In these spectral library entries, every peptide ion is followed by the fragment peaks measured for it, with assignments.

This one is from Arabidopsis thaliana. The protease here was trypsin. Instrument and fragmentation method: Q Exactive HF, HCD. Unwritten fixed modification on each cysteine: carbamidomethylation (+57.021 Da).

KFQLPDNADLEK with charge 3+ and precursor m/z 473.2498
147.113 [17.05] [y1]
159.092 [4.24]
169.134 [32.35]
185.165 [66.65]
187.108 [4.50]
195.112 [5.65]
197.128 [15.04]
197.165 [3.79]
201.124 [3.63]
212.139 [5.19]
213.087 [12.77]
213.159 [16.48]
229.118 [2.65]
242.150 [5.28]
244.129 [4.55]
244.165 [2.67]
254.150 [4.56]
258.142 [7.55] [y2-H2O]
276.130 [6.81]
276.157 [3.38] [y2]
278.114 [5.62]
301.114 [3.38]
317.218 [8.73]
327.131 [5.41]
359.139 [5.96]
359.207 [4.18]
363.203 [5.08]
367.216 [91.94]
386.218 [7.54] [b3-H2O]
387.201 [4.34] [b3-NH3]
389.224 [8.15]
391.195 [4.20]
404.229 [13.33] [b3]
409.772 [2.49]
417.211 [3.93]
442.702 [3.66] [y8-NH3²⁺]
446.239 [4.83]
451.217 [4.37] [y8²⁺]
456.225 [2.71]
462.268 [2.59]
480.283 [5.87]
489.316 [5.13] [a4]
496.169 [2.84]
499.302 [3.07] [b4-H2O]
500.289 [4.92] [b4-NH3]
504.266 [10.94] [y4]
513.191 [3.32]
517.315 [19.65] [b4]
537.303 [59.23]
559.324 [11.52]
575.304 [8.95] [y5]
587.319 [10.28]
588.311 [2.61]
636.372 [37.62]
646.354 [2.66]
689.347 [9.72] [y6]
715.416 [4.07]
729.390 [5.80] [b6]
733.424 [100.00]
787.348 [5.30] [y7-NH3]
804.371 [10.11] [y7]
866.387 [2.95]
884.396 [4.54] [y8-NH3]
901.422 [5.67] [y8]
Estimated probability: 0.99

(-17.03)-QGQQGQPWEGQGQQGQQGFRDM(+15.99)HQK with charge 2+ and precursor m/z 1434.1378
155.787 [6.31]
155.843 [7.36]
159.343 [6.60]
159.399 [8.34]
284.146 [2.85]
297.126 [7.79]
314.153 [6.45]
412.232 [4.83] [y3]
413.183 [6.43] [internal PWE]
425.178 [12.61] [b4]
465.173 [2.65] [b5-NH3]
482.199 [13.69] [b5]
495.267 [5.90] [y4-CH4SO]
499.226 [7.75]
559.266 [11.13] [y4]
593.232 [4.45] [b6-NH3]
598.263 [6.82] [internal PWEGQ]
610.257 [16.70] [b6]
783.342 [3.79]
830.393 [2.83] [y6]
891.426 [3.23] [y16-CH4SO²⁺]
893.389 [2.96] [b8]
911.402 [3.27]
923.425 [5.67] [y16²⁺]
970.483 [3.92] [y8-CH4SO]
1022.432 [3.09] [b9]
1034.480 [6.12] [y8]
1088.510 [3.44]
1089.003 [7.39]
1097.513 [29.22] [y19-CH4SO²⁺]
1120.505 [4.76] [y19-H2O²⁺]
1121.002 [8.77] [y19-NH3²⁺]
1129.512 [36.66] [y19²⁺]
1162.543 [2.92] [y9]
1190.056 [3.51] [y21-CH4SO²⁺]
1222.054 [3.92] [y21²⁺]
1283.617 [4.86] [y11-CH4SO]
1329.092 [4.86]
1338.095 [5.01]
1343.704 [16.42]
1347.619 [6.92] [y11]
1359.618 [3.09]
1361.088 [4.28] [b24²⁺]
1370.094 [4.59]
1384.625 [2.60]
1385.119 [5.12]
1393.123 [9.34]
1393.619 [31.64]
1402.129 [100.00] [precursor-CH4SO²⁺]
1411.676 [2.85] [y12-CH4SO]
1416.623 [3.45]
1425.125 [11.08] [precursor-H2O²⁺]
1425.620 [33.71] [precursor-NH3²⁺]
1475.675 [3.24] [y12]
1511.772 [22.57]
1596.759 [4.63] [y14-CH4SO]
1660.764 [5.91] [y14]
1781.844 [8.20] [y16-CH4SO]
1845.844 [9.41] [y16]
1910.891 [3.15] [y17-CH4SO]
1974.896 [3.50] [y17]
2194.019 [6.35] [y19-CH4SO]
2258.016 [4.59] [y19]
2308.939 [10.03]
Estimated probability: 0.99

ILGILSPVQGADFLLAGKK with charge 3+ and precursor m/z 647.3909
143.118 [19.87] [internal LG-CO]
147.113 [8.43] [y1]
157.098 [6.08] [internal SP-CO]
169.134 [24.08] [internal PV-CO]
171.113 [14.75] [internal LG]
173.128 [6.24] [internal LS-CO]
175.119 [6.18]
183.149 [7.60]
185.092 [8.97] [internal SP]
186.086 [4.01] [internal QG]
186.124 [7.59] [internal GK]
187.144 [3.71]
197.128 [17.35] [internal PV]
199.180 [100.00] [a2]
201.123 [17.10] [internal LS]
211.145 [4.44]
214.155 [3.64]
226.119 [5.22]
227.175 [45.48] [b2]
228.134 [3.78] [internal VQ]
239.175 [5.41]
242.150 [3.46] [internal LAG]
266.151 [3.56] [internal SPV-H2O]
280.166 [3.72]
284.163 [7.37] [internal SPV]
284.197 [68.60] [b3]
325.188 [17.43] [internal PVQ]
332.230 [12.30] [y3]
353.219 [8.99]
369.287 [17.31] [a4]
371.229 [15.32] [internal GILS]
397.285 [8.31] [b4]
403.267 [14.94] [y4]
412.220 [6.15] [internal SPVQ]
466.303 [6.18]
476.259 [4.16]
498.341 [4.36]
516.351 [14.04] [y5]
565.323 [9.89] [y11-H2O²⁺]
565.817 [15.05] [y11-NH3²⁺]
568.271 [6.45] [internal PVQGAD]
574.328 [9.95] [y11²⁺]
579.387 [4.82] [b6-H2O]
623.861 [6.28] [y12²⁺]
624.378 [3.49]
629.439 [7.22] [y6]
663.877 [6.45] [y13-NH3²⁺]
672.388 [76.22] [y13²⁺]
686.402 [5.05]
715.904 [40.94] [y14²⁺]
763.440 [3.92] [y15-H2O²⁺]
772.449 [11.22] [y15²⁺]
776.504 [15.45] [y7]
857.501 [10.44] [y17²⁺]
891.530 [15.95] [y8]
962.571 [14.17] [y9]
1019.588 [68.12] [y10]
1129.635 [6.72] [y11-H2O]
1130.620 [26.03] [y11-NH3]
1147.647 [37.08] [y11]
1246.719 [14.23] [y12]
1326.746 [3.63] [y13-NH3]
1343.768 [52.39] [y13]
1430.801 [15.53] [y14]
Estimated probability: 0.99